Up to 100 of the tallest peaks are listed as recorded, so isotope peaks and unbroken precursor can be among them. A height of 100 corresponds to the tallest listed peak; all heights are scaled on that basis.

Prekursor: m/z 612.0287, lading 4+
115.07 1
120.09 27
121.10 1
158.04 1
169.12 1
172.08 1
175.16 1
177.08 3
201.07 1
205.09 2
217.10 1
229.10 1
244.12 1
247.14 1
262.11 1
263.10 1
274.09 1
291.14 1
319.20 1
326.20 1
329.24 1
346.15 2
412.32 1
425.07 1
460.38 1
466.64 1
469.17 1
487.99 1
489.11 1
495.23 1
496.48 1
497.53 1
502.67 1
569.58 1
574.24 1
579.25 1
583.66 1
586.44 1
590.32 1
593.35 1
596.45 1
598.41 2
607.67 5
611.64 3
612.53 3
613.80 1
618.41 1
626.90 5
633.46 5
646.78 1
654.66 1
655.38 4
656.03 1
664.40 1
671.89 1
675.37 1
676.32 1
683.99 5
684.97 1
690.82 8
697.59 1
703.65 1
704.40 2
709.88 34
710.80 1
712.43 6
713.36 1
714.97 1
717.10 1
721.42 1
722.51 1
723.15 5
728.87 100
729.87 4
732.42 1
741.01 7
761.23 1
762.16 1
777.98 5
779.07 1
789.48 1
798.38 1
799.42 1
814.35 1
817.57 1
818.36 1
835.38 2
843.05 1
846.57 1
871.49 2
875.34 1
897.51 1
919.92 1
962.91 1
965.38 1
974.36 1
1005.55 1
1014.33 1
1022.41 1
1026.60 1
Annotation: 346.15 y4; 598.41 y14++; 626.90 y15++; 655.38 y16++; 683.99 y17++; 712.43 y18++; 741.01 y19++; 633.46 y23+++; 690.82 y25+++; 709.88 y26+++; 728.87 y27+++; 777.98 y28+++; 120.09 immonium F
Candidate: GGFGGGDRGGFGGGGGGFRGGGGGGFGGGR (prob. 0.99)
Error: -0.4 ppm
Intensity explained: 71%
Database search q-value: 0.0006
Source protein: Cold-shock protein (NS258_11310, A0A147J7E7)
Protein positions: 62-91
Observed mass: 2444.086 Da
Order not shown by the fragments: G6-D7, R8-F11, G17-F26, G27-R30

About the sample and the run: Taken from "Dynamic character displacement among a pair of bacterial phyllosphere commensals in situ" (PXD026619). Species listed for the study: Rhizobium sp. Leaf68 and Sphingomonas sp. Leaf257. Digestion protease: trypsin. Fragmentation by HCD; spectra measured on Orbitrap Fusion. MS2 resolution: low (0.5 m/z tolerance).